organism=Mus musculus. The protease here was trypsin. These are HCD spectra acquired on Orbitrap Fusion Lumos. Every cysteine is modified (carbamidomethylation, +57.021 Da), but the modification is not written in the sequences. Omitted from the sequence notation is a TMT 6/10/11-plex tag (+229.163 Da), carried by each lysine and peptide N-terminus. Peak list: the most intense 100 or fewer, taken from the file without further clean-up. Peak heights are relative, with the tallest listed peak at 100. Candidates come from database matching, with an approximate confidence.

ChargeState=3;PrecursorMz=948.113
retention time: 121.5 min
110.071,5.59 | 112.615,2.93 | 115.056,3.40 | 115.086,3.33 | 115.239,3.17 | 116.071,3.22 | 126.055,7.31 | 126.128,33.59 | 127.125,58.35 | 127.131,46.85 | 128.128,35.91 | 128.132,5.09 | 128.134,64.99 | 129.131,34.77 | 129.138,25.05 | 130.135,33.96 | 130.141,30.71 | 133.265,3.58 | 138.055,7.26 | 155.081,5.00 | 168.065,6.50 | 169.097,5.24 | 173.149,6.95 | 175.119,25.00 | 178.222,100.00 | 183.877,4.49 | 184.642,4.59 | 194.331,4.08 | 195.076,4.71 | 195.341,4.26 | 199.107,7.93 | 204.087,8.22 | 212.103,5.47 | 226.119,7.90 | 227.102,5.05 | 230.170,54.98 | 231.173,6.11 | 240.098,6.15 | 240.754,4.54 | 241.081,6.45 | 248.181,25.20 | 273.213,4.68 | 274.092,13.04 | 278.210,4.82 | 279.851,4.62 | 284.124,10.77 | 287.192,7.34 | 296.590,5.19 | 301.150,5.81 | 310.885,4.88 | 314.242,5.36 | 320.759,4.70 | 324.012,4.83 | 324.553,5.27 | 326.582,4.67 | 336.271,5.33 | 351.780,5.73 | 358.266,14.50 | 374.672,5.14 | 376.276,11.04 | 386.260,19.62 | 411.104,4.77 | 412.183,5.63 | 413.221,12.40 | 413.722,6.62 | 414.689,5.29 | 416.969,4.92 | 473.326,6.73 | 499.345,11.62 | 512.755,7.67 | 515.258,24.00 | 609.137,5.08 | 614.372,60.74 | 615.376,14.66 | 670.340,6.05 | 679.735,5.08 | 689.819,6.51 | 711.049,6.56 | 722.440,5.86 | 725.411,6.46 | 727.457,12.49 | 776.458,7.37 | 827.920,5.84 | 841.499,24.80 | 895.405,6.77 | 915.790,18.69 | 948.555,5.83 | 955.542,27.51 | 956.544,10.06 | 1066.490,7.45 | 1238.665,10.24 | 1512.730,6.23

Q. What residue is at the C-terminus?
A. Residue: arginine (R).

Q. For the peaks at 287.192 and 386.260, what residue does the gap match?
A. Gap 99.068: valine (V), residue mass 99.068.

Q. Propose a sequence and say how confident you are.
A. GVLDLNNPGEQPEEES[+79.9663]PGRPQDR (very strong)

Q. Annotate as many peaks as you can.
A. tag reporter 126.128 | tag reporter 127.125 | tag reporter 127.131 | tag reporter 128.128 | tag reporter 128.132 | tag reporter 128.134 | tag reporter 129.131 | tag reporter 129.138 | tag reporter 130.135 | tag reporter 130.141 | y1 175.119 | intact tag 230.170 | intact tag M+1 231.173 | internal-PGE 284.124 | b1 287.192 | a2 358.266 | b2 386.260 | internal-PGEQ 412.183 | y7^2 413.221 | y7^2 M+1 413.722 | b3 499.345 | y4 515.258 | b4 614.372 | b4 M+1 615.376 | y12-H3PO4^2 689.819 | b5 727.457 | b6 841.499 | y16-H3PO4^2 895.405 | b7 955.542 | b7 M+1 956.544 | b10 1238.665

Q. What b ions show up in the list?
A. b1, b2, b3, b4, b5, b6, b7 and b10.

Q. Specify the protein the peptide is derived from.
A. Histone-lysine N-methyltransferase 2B (Kmt2b, O08550), residues 2331 to 2353.

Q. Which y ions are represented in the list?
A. y1, y4 and y7.

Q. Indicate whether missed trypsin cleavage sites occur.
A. None.